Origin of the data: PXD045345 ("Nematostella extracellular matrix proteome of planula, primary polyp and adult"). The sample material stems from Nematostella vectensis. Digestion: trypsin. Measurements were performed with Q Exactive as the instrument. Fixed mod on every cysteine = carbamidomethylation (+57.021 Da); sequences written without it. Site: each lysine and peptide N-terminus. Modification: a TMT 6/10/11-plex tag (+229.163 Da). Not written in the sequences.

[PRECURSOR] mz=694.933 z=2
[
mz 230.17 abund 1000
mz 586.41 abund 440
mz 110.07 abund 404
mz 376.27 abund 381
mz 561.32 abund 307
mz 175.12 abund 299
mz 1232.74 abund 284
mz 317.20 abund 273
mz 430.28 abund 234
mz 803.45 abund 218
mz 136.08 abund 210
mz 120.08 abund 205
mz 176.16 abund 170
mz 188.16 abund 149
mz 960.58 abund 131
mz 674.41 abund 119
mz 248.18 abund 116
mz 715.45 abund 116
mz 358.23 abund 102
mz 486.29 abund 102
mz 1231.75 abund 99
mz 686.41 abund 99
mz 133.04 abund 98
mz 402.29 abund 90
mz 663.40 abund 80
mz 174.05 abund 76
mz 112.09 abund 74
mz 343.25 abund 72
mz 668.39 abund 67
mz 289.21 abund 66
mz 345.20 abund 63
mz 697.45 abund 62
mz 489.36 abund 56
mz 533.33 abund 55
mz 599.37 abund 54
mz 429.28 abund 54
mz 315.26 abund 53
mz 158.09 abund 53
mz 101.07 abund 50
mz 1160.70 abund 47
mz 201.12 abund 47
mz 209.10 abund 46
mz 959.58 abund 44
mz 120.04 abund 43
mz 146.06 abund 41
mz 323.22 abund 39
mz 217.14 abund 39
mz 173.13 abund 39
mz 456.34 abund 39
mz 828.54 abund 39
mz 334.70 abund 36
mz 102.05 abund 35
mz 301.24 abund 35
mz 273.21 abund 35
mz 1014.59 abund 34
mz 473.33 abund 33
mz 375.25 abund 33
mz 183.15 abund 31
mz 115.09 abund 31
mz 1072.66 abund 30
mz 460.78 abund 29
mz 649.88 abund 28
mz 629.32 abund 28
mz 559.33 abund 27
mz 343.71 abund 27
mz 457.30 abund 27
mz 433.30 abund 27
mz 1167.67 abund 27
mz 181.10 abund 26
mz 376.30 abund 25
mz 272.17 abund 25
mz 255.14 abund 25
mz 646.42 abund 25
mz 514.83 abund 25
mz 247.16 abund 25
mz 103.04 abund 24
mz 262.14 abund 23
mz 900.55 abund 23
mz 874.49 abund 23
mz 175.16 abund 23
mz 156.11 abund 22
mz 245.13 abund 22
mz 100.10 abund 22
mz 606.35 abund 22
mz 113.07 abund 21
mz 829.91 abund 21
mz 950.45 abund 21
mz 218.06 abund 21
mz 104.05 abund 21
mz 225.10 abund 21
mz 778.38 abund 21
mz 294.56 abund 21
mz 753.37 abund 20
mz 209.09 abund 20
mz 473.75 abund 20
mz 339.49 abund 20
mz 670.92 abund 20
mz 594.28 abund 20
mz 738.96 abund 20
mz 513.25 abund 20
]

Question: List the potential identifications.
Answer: SIMIEPLK [high]

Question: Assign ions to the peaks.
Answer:
376.27 → y1
489.36 → y2
586.41 → y3
715.45 → y4
358.23 → y4²⁺
828.54 → y5
959.58 → y6
1072.66 → y7
317.20 → b1
430.28 → b2
561.32 → b3
674.41 → b4
803.45 → b5
697.45 → y4-H2O
289.21 → a1
402.29 → a2
533.33 → a3
646.42 → a4
686.41 → parent-NH3²⁺
102.05 → imm E
104.05 → imm M
230.17 → intact tag

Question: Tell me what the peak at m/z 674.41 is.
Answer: Assignment for m/z 674.41: b4, i.e. the first 4 residues (SIMI), charge 1+.

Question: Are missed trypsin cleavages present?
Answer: None.

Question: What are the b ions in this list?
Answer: b1, b2, b3, b4 and b5.

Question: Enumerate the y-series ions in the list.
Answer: y1, y2, y3, y4, y5, y6 and y7.